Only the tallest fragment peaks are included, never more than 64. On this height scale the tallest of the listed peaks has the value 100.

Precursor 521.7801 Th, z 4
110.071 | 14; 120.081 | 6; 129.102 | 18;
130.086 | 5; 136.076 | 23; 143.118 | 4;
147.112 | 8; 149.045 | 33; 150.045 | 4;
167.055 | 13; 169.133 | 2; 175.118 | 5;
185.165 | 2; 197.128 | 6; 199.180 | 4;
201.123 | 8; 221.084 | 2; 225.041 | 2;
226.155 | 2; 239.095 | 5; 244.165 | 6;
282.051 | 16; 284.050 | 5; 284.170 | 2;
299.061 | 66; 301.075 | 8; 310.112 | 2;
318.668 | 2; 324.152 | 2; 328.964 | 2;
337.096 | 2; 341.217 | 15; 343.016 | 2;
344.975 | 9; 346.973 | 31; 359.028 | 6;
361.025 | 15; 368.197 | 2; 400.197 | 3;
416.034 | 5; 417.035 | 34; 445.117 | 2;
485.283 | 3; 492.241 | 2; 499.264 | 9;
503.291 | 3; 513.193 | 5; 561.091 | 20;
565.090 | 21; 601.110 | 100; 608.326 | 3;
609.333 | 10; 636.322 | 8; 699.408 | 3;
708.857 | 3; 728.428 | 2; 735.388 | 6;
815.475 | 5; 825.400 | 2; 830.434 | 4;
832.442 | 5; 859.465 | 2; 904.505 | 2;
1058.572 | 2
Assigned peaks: 147.11 (y(1) +K), 244.17 (y(2) +P), 341.22 (y(3) +P), 400.20 (b(3) +HVY), 499.26 (b(4) +V), 636.32 (b(5) +H), 318.67 (b(5) 2+), 735.39 (b(6) +V), 368.20 (b(6) 2+), 832.44 (b(7) +P), 129.10 (y(1)-H2O), 130.09 (y(1)-NH3), 226.16 (y(2)-H2O), 608.33 (a(5)), 110.07 (immonium H), 136.08 (immonium Y)
Candidate: HVYVHVPPPEAPEYKPPK (prob. 99%)
Formula: C100H146N24O25 | Mass error: +1.1 ppm | Share of listed intensity explained: 21% | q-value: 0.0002 | Precursor neutral mass: 2083.091 Da

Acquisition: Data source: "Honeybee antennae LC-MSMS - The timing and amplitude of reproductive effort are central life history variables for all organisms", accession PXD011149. Biological source: Apis mellifera. The study asks why honey bees selected for royal jelly production raise far more queens, focusing on sensory differences in nurse bees. Antennal proteomes of nurse bees from unselected Italian bees and royal jelly bees (3 colonies each) were compared by label-free quantification. Peptides were generated by digestion with trypsin. Instrument | Q Exactive.